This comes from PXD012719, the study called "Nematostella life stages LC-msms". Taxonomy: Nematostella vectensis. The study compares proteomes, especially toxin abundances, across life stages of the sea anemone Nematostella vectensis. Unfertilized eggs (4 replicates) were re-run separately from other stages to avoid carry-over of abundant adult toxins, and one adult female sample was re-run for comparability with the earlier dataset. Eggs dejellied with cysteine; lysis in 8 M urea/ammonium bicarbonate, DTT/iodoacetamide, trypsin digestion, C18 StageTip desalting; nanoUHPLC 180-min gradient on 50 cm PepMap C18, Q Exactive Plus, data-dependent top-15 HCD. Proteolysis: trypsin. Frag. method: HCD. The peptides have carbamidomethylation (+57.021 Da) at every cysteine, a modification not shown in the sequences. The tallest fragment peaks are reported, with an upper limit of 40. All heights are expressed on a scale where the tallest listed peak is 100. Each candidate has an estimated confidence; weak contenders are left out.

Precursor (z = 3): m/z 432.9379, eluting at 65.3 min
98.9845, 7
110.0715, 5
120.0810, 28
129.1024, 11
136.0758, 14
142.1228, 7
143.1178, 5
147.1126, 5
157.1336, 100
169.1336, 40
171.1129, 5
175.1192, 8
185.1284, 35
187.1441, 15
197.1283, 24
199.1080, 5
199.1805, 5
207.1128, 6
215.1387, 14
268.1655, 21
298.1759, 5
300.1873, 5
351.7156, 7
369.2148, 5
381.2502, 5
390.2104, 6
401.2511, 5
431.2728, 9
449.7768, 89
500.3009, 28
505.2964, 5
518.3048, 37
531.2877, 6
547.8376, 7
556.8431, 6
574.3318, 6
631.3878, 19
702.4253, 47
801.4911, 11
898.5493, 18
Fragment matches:
147.1126  y1+ +K
431.2728  y4+ +AGR
518.3048  y5+ +S
631.3878  y6+ +I
702.4253  y7+ +A
351.7156  y7++
801.4911  y8+ +V
401.2511  y8++
898.5493  y9+ +P
449.7768  y9++
500.3009  y10++ +T
556.8431  y11++ +L
185.1284  b2+ +AL
129.1024  y1-H2O+
547.8376  y11-H2O++
381.2502  b4-H2O+
157.1336  a2+
143.1178  int. VA-CO
169.1336  int. PV-CO
171.1129  int. VA
187.1441  int. LT-CO
197.1283  int. PV
199.1080  int. TP
215.1387  int. LT
268.1655  int. PVA
298.1759  int. TPV
369.2148  int. TPVA
Match: ALLTPVAISAGRK
Match confidence: 0.99
Precursor mass error: -0.5 ppm | Backbone bonds with an ion: 9 of 12 | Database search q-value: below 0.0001 | Protein match: Glutathione reductase (NEMVEDRAFT_v1g164144, A7RYC0) | Taxon: Nematostella vectensis | Precursor neutral mass: 1295.792 Da